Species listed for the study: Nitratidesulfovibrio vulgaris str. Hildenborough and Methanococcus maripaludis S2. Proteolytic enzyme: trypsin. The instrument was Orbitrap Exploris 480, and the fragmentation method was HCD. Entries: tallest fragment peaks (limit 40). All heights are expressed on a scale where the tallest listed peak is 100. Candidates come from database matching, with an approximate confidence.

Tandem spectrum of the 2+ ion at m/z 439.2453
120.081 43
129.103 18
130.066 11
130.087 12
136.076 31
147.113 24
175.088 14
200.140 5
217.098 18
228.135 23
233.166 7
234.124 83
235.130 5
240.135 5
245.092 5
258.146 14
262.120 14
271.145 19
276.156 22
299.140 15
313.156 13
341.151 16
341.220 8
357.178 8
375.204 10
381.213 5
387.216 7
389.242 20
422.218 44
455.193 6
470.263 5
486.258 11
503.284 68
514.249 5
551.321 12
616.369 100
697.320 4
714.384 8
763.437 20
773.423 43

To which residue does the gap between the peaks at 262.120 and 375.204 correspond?
Spacing 113.084 -> leucine or isoleucine (L/I), residue mass 113.084.

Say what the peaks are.
y1 +K (147.113); y2 +E (276.156); y3 +L (389.242); y4 +N (503.284); y5 +L (616.369); y6 +F (763.437); b2 +NF (262.120); b3 +L (375.204); y1-H2O (129.103); y1-NH3 (130.087); y2-H2O (258.146); y4-NH3 (486.258); b2-NH3 (245.092); a2 (234.124); internal-LN-CO (200.140); internal-LN (228.135); internal-LNL (341.220); internal-NLE (357.178); internal-LNLE (470.263); Imm-F (120.081); a2 13C (235.130)

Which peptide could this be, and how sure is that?
  NFLNLEK | 99%

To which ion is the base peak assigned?
The ion at m/z 616.369 is y5, corresponding to the last 5 residues (LNLEK), charge 1+.

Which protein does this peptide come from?
Tryptophanase (tnaA, Q729Z3, Nitratidesulfovibrio vulgaris), residues 76 to 82.

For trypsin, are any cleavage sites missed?
The peptide contains none.